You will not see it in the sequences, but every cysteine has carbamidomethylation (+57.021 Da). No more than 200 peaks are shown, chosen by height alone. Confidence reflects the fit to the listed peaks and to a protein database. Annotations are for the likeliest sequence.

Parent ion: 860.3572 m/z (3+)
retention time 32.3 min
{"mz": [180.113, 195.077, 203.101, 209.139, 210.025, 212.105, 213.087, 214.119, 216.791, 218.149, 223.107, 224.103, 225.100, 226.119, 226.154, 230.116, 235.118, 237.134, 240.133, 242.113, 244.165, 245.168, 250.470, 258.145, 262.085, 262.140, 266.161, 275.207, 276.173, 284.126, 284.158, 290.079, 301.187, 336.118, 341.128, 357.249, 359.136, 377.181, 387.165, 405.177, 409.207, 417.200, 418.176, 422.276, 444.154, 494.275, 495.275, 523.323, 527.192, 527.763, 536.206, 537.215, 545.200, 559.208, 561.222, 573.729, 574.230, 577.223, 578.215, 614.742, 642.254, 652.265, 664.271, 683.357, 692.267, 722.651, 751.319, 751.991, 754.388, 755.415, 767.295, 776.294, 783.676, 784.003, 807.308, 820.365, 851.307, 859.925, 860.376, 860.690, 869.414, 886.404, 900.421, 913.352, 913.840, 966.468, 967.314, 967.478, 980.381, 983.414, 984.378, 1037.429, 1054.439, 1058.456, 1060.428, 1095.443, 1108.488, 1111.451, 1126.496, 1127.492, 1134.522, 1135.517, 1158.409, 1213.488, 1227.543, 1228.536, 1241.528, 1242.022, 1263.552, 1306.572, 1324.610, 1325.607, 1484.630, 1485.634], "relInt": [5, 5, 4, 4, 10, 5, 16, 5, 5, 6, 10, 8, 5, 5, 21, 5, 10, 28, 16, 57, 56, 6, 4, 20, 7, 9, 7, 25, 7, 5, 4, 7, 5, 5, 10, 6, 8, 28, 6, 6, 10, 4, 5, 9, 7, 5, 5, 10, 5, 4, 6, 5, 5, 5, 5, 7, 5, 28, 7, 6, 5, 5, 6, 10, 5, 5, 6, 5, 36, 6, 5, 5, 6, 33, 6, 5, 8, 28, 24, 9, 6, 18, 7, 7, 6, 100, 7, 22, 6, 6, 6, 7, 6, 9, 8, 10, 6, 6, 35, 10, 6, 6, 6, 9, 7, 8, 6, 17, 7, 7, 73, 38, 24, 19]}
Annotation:
y(2) +KK	275.207
y(3) +F	422.276
y(4) +T	523.323
y(5) +C	683.357
y(6) +A	754.388
y(7) +D	869.414
y(8) +P	966.468
y(9) +C	1126.496
y(10) +T	1227.543
y(11) +P	1324.610
y(12) +C	1484.630
y(21) 2+	1241.528
b(3) +PGS	242.113
b(4) +Y	405.177
b(6) +GD	577.223
b(10)	1095.443
b(14) 2+	807.308
b(16) 2+ +PD	913.352
y(9)-H2O	1108.488
y(11)-H2O	1306.572
b(3)-H2O	224.103
b(4)-H2O	387.165
b(6)-H2O	559.208
a(3)	214.119
a(4)	377.181
int PD	213.087
int EK-H2O	240.133
int EK	258.145
int TC	262.085
int PDA	284.126
int CE	290.079
int YGD	336.118
int CPT-H2O	341.128
int CPT	359.136
int CEK	418.176
int CPDA	444.154
int PDACT	545.200
int PTCPDA	642.254
int PDACTF	692.267
y(8) iso1	967.478
y(9) iso1	1127.492
y(10) iso1	1228.536
y(21) 2+ iso1	1242.022
y(11) iso1	1325.607
y(12) iso1	1485.634
Assignment: PGSYGDTCEKCPTCPDACTFKK [very strong, 99%]
Theoretical neutral mass: 2578.0597 Da
Precursor mass error: -3.8 ppm
Bond coverage: 15 of 21
Order taken from the database: G2-S3, G5-D6, T7-K10

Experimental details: Sample origin: Homo sapiens. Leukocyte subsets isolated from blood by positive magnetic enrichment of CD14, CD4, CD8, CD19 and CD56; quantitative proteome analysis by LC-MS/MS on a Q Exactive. The sample: clinical group: rheumatoid arthritis; material: CD8+ T cells; method: LC-MS/MS Q Exactive. These are HCD spectra.